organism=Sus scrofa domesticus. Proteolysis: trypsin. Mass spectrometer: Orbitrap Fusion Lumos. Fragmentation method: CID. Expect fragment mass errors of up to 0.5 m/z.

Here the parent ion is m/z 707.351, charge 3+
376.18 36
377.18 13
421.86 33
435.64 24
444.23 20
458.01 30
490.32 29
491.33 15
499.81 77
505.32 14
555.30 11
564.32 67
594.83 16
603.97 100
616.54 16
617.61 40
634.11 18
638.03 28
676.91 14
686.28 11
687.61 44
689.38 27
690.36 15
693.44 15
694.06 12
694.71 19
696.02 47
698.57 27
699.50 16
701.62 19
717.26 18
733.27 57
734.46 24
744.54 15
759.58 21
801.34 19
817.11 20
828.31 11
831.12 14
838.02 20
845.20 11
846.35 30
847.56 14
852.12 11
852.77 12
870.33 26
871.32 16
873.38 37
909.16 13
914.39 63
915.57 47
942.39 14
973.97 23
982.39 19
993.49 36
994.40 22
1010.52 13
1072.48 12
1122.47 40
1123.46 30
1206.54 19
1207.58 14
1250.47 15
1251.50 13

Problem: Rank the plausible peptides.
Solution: (+229.16)-FLQDHQEFENWLER (prob. 99%)

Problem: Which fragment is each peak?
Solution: b(6)^2 = 499.81, b(7)^2 = 564.32, b(4) = 733.27, y(8) = 1122.47, y(7) = 993.49, y(8)+i = 1123.46, y(6) = 846.35, b(2) = 490.32, b(8)^2 = 638.03, b(5) = 870.33, b(5)^2 = 435.64, b(4)+i = 734.46, y(7)+i = 994.40, b(10)^2 = 759.58, prec-H2O^3 = 701.62, y(5) = 717.26, b(5)+i = 871.32, b(9)-H2O^2 = 693.44, y(9) = 1250.47, b(12)^2 = 909.16, y(9)+i = 1251.50, b(7)-H2O^2 = 555.30, y(6)-H2O = 828.31

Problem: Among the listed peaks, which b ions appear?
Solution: b2, b4, b5, b6, b7, b8, b10 and b12.